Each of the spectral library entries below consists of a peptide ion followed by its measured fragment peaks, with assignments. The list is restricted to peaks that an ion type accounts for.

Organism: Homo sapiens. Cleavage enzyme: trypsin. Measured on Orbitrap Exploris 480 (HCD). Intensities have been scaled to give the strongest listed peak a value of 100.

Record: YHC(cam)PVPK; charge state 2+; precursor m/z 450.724
<peaks>
[129.10]=100 = y1-H2O+
[244.17]=71 = y2+
[147.11]=59 = y1+
[301.13]=49 = b2+
[357.16]=39 = int. C(cam)PV
[461.16]=37 = b3+
[369.19]=35 = y6++
[130.09]=28 = y1-NH3+
[600.32]=25 = y5+
[136.08]=22 = immonium Y
[226.16]=18 = y2-H2O+
[657.28]=16 = b5+
[273.14]=13 = a2+
[494.22]=11 = int. HC(cam)PV
[440.29]=7 = y4+
[737.38]=6 = y6+
[629.29]=5 = a5+
[583.29]=5 = y5-NH3+
</peaks>
Posterior probability: 0.99